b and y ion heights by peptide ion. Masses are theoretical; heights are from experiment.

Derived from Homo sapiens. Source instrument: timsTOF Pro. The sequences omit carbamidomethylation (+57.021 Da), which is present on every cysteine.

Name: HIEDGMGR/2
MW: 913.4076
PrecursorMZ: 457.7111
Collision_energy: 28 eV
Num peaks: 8
232.14 40 y2
420.20 65 y4
535.23 61 y5
552.24 42 b5
664.27 100 y6
683.28 20 b6
740.30 19 b7
777.36 44 y7

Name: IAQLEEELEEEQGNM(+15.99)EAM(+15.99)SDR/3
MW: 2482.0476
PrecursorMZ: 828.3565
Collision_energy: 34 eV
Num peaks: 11
313.19 56 b3
436.17 97 y7(2+)
524.21 66 y4
555.31 47 b5
595.25 100 y5
684.36 55 b6
724.29 64 y6
813.40 57 b7
926.48 59 b8
1042.39 54 y9
1055.53 22 b9

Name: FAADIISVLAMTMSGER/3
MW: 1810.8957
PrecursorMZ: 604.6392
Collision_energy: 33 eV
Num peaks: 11
361.18 53 y3
406.18 55 y7(2+)
518.26 81 b5
579.26 64 y5
631.34 47 b6
680.30 100 y6
704.37 78 y13(2+)
811.34 84 y7
882.38 57 y8
995.46 30 y9
1001.57 38 b10

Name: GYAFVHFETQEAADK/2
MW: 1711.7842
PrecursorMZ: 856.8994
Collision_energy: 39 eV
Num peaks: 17
262.14 100 y2
292.13 45 b3
333.18 56 y3
404.21 48 y4
439.20 7 b4
533.26 55 y5
538.27 45 b5
661.32 85 y6
675.32 57 b6
762.36 82 y7
822.39 58 b7
891.41 50 y8
951.44 40 b8
1038.47 10 y9
1175.53 77 y10
1274.60 31 y11
1309.58 45 b11

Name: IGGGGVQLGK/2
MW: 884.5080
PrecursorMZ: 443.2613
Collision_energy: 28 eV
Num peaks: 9
204.13 20 y2
228.13 38 b3
285.16 52 b4
317.22 27 y3
342.18 42 b5
544.35 19 y5
601.37 48 y6
658.39 100 y7
739.41 21 b9

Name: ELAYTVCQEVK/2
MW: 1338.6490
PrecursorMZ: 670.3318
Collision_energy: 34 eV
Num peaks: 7
243.13 70 b2
663.31 76 y5
762.38 100 y6
837.38 86 b7
863.43 58 y7
1026.49 68 y8
1097.53 81 y9